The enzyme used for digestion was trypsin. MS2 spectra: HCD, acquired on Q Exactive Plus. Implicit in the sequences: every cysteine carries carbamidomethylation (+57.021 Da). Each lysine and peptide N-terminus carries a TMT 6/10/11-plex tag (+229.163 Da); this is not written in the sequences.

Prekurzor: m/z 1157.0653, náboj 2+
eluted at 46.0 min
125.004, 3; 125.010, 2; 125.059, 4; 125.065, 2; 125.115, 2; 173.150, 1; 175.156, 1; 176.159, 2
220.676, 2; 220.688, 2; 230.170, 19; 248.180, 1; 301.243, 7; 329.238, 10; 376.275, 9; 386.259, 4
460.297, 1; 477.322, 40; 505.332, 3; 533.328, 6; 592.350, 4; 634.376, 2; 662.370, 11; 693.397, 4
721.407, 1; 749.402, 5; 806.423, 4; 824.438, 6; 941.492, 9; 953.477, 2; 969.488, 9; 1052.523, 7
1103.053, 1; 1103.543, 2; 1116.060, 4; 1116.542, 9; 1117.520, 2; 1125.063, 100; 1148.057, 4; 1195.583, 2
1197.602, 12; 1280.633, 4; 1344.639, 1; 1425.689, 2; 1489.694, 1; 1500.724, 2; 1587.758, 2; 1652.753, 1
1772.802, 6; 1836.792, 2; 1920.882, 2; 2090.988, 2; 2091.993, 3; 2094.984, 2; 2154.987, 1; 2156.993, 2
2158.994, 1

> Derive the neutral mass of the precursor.
Evaluating 2 × (m/z − 1.00728) gives 2312.116 Da.

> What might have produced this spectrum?
VGFESGYM(ox)PFEMTDTK - 0.99

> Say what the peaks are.
230.170	whole tag
301.243	a1
329.238	b1
376.275	y1
386.259	b2
460.297	y2-NH3
477.322	y2
505.332	a3
533.328	b3
592.350	y3
634.376	a4
662.370	b4
693.397	y4
721.407	a5
749.402	b5
806.423	b6
824.438	y5
941.492	a7
953.477	y6
969.488	b7
1052.523	b8-CH4SO
1125.063	precursor-CH4SO++
1148.057	precursor-H2O++
1197.602	y8
1280.633	y9-CH4SO
1344.639	y9
1425.689	b11-CH4SO
1489.694	b11
1500.724	y11-CH4SO
1587.758	y12-CH4SO
1772.802	b14-CH4SO
1836.792	b14
1920.882	y15-CH4SO

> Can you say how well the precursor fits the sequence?
The mass error is +2.2 ppm, as the calculated m/z is 1157.0628.

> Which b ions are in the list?
b1, b2, b3, b4, b5, b6, b7, b11 and b14.

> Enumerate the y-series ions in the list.
y1, y2, y3, y4, y5, y6, y8 and y9.

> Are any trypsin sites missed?
There are none.